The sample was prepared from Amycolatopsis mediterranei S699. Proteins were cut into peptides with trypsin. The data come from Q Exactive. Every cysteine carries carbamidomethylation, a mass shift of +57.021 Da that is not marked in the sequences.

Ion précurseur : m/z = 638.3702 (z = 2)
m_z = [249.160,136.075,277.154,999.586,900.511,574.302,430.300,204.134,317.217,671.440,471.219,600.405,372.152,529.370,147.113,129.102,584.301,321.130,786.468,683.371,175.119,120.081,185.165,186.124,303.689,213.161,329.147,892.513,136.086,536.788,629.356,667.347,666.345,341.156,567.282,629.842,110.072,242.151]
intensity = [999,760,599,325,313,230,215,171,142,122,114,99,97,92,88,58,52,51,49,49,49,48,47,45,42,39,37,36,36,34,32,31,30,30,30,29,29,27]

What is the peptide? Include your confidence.
YLVNDAAVLLGK [firm, 99%]

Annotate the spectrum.
147.113: y1
204.134: y2
317.217: y3
430.300: y4
529.370: y5
600.405: y6
671.440: y7
786.468: y8
900.511: y9
999.586: y10
277.154: b2
129.102: y1-18
186.124: y2-18
249.160: a2
629.356: precursor-18^2
185.165: int(LV-28)
213.161: int(LV)
242.151: int(AAV)
329.147: int(VND)
372.152: int(NDAA)
136.075: imm Y